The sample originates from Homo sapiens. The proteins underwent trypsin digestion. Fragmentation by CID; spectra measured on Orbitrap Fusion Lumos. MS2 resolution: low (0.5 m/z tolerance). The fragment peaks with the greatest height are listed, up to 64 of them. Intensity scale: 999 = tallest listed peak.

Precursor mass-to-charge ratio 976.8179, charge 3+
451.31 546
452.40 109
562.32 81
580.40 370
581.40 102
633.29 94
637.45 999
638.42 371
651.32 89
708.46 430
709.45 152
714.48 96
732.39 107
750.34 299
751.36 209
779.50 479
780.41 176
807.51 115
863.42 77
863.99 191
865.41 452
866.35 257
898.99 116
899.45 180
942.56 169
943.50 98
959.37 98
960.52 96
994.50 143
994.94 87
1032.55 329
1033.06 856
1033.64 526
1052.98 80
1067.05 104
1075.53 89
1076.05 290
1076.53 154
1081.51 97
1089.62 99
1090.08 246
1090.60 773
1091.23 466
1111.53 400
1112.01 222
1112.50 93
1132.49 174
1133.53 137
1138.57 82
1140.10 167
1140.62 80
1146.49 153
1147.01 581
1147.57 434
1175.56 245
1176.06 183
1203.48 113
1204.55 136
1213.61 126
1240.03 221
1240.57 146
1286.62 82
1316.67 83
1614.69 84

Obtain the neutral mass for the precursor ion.
First m/z − 1.00728, then × 3: 2927.432 Da.

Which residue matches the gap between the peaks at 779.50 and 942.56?
The difference is 163.06, which corresponds to tyrosine (Y), residue mass 163.06.

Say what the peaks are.
451.31	y1 +K(tmtpro)
580.40	y2 +E
637.45	y3 +G
708.46	y4 +A
779.50	y5 +A
942.56	y6 +Y
863.42	y13++
899.45	y14++ +A
1032.55	y17++ +PGL
1090.08	y18++ +D
1213.61	y20++ +FV
651.32	b6
750.34	b7 +V
865.41	b8 +D
1132.49	b11 +PGL
1203.48	b12 +A
1316.67	b13 +L
1075.53	b20++
1147.01	b22++ +AA
633.29	b6-H2O
732.39	b7-H2O
452.40	y1 isotope
581.40	y2 isotope
638.42	y3 isotope
709.45	y4 isotope
866.35	b8 isotope
943.50	y6 isotope
1133.53	b11 isotope

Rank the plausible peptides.
DDVSSFVDPGLALQDAQDLYAAGEK(tmtpro), probability 0.99

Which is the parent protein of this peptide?
Annexin A8 (ANXA8, P13928), residues 168 to 192.

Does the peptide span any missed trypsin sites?
Missed cleavages: none.

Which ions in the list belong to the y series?
y1, y2, y3, y4, y5, y6, y13, y14, y17, y18 and y20.